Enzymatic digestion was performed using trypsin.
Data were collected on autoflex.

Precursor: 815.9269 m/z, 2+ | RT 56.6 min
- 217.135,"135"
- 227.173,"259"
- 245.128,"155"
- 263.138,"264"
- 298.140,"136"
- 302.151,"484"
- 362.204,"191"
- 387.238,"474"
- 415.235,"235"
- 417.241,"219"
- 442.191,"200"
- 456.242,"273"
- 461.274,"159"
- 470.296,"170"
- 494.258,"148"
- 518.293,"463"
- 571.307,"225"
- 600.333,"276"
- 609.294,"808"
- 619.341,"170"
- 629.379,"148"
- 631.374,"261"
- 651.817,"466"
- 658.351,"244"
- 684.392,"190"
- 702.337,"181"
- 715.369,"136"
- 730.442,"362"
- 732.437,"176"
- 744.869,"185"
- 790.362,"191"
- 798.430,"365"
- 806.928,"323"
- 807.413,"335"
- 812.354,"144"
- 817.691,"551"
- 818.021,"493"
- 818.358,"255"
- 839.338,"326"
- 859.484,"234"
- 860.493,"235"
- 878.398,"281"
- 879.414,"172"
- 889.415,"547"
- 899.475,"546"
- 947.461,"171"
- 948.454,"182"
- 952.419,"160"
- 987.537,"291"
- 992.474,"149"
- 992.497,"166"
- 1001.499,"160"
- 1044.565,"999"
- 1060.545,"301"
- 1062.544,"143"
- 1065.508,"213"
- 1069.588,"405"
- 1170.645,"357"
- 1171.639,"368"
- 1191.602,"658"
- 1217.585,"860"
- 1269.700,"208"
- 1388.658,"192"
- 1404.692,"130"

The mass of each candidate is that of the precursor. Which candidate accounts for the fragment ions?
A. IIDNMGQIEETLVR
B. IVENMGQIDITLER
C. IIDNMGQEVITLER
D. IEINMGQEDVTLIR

C, IIDNMGQEVITLER.

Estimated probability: 0.99
Annotated peaks: 1044.57 [y9], 518.29 [y4], 730.44 [y6], 807.41 [prec-NH3++], 806.93 [prec-H2O++], 987.54 [y8], 456.24 [b4], 631.37 [y5], 227.17 [b2], 860.49 [y7 M+1], 859.48 [y7], 417.24 [y3], 1404.69 [y12]